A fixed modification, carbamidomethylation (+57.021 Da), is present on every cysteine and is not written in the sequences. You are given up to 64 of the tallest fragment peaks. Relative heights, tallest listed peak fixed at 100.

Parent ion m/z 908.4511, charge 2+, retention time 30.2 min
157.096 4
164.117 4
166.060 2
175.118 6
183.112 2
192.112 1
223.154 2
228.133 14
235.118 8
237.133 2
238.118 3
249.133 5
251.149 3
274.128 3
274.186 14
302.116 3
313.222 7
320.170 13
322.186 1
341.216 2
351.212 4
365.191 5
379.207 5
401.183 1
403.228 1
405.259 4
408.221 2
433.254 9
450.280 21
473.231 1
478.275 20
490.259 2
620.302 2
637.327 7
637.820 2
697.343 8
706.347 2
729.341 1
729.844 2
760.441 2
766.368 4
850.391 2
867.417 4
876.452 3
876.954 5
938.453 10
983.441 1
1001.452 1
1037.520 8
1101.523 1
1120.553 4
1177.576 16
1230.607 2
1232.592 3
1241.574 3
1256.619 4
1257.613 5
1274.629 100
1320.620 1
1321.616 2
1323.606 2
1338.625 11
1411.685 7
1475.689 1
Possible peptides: {"VGAIHPGM[Oxidation]VATEFSEVR": "near certain, 99%"}
Molecular formula: C79H126N22O25S
Calculated monoisotopic mass: 1814.8985 Da
Bond coverage: 14 of 16
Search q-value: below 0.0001
Protein: Short-chain dehydrogenase/reductase SDR (Fjoh_0713, A5FM21)
Organism: Flavobacterium johnsoniae
Neutral mass: 1814.888 Da
Peak assignments: 175.118: y(1)+ +R | 274.186: y(2)+ +V | 403.228: y(3)+ +E | 490.259: y(4)+ +S | 637.327: y(5)+ +F | 766.368: y(6)+ +E | 867.417: y(7)+ +T | 938.453: y(8)+ +A | 1037.520: y(9)+ +V | 1241.574: y(11)+ +GM[Oxidation] | 1338.625: y(12)+ +P | 1475.689: y(13)+ +H | 157.096: b(2)+ +VG | 228.133: b(3)+ +A | 341.216: b(4)+ +I | 478.275: b(5)+ +H | 473.231: y(4)-NH3+ | 620.302: y(5)-NH3+ | 850.391: y(7)-NH3+ | 1120.553: y(10)-CH4SO+ | 1177.576: y(11)-CH4SO+ | 1274.629: y(12)-CH4SO+ | 1320.620: y(12)-H2O+ | 1411.685: y(13)-CH4SO+ | 729.341: y(13)-H2O++ | 313.222: a(4)+ | 450.280: a(5)+ | 876.452: prec-CH4SO++ | 302.116: int PGM[Oxidation] | 322.186: int AIH | 379.207: int GAIH | 401.183: int PGM[Oxidation]V | 729.844: y(13)-H2O++ isotope | 876.954: prec-CH4SO++ isotope | 1321.616: y(12)-H2O+ isotope

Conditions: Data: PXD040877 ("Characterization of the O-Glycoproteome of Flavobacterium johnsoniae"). Sample organism: Flavobacterium johnsoniae UW101. Sample conditions: strain: UW101; material: soluble fraction; extract: SDS-PAGE gel bands, trypsin digest. Proteins were digested with trypsin. The measurements were made on Orbitrap Fusion Lumos.